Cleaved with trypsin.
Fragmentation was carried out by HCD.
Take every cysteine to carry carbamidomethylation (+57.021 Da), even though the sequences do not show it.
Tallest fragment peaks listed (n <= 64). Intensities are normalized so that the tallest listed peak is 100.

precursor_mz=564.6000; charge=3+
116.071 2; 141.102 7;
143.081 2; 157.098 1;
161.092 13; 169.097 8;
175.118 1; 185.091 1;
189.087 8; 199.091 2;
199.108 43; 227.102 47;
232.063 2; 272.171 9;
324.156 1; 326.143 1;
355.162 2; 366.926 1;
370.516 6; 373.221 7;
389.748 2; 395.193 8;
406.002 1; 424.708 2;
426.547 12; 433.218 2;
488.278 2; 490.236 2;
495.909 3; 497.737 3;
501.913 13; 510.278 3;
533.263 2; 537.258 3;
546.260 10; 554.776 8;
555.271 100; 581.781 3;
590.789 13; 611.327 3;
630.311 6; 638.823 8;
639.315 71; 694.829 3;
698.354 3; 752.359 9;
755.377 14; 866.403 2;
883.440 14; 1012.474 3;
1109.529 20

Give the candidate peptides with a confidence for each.
TSPEPAPQ(+0.98)QGSTHTPR
Certainty: 0.85
Also possible: anything else, 0.15

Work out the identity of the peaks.
int. PA-28 at 141.102; int. SP-28 at 157.098; a2 at 161.092; int. PA at 169.097; y1 at 175.118; int. SP at 185.091; b2 at 189.087; int. TP at 199.108; int. PE at 227.102; y2 at 272.171; int. PEP at 324.156; int. STH at 326.143; int. PQ(+0.98)Q at 355.162; y3 at 373.221; int. PEPA at 395.193; y8-18^2 at 433.218; y9-18^2 at 497.737; y14^3 at 501.913; y4 at 510.278; y10-18^2 at 546.260; y10^2 at 555.271; y11-18^2 at 581.781; y11^2 at 590.789; y5 at 611.327; y12-18^2 at 630.311; y12^2 at 639.315; y13-18^2 at 694.829; y6 at 698.354; y14^2 at 752.359; y7 at 755.377; y8-17 at 866.403; y8 at 883.440; y9 at 1012.474; y10 at 1109.529